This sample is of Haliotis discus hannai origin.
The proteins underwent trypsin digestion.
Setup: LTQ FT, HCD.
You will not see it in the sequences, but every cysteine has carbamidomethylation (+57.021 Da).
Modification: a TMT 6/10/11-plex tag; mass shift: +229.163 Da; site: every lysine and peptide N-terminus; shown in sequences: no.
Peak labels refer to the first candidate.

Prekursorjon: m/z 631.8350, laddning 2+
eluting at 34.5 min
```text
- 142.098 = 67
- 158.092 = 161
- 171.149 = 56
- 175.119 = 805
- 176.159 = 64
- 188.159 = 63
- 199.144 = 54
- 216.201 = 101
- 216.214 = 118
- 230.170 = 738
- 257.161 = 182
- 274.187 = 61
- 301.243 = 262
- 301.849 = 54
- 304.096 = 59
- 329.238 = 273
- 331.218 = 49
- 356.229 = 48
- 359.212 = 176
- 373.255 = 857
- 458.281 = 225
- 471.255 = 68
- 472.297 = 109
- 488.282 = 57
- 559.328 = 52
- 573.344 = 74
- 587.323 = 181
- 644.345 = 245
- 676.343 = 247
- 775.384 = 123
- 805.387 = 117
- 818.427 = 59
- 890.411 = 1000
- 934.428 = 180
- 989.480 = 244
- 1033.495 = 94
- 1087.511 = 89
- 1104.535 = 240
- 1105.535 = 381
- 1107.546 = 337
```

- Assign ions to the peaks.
  m/z 175.119: y1 +R
m/z 274.187: y2 +V
m/z 373.255: y3 +V
m/z 488.282: y4 +D
m/z 676.343: y6 +GM
m/z 805.387: y7 +E
m/z 934.428: y8 +E
m/z 329.238: b1 +V
m/z 458.281: b2 +E
m/z 587.323: b3 +E
m/z 644.345: b4 +G
m/z 775.384: b5 +M
m/z 890.411: b6 +D
m/z 989.480: b7 +V
m/z 158.092: y1-NH3
m/z 257.161: y2-NH3
m/z 356.229: y3-NH3
m/z 471.255: y4-NH3
m/z 301.243: a1
m/z 559.328: a3
m/z 171.149: internal VV-CO
m/z 199.144: internal VV
m/z 304.096: internal GMD
m/z 230.170: cleaved tag

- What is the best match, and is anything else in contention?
  #1 VEEGMDVVR [very strong]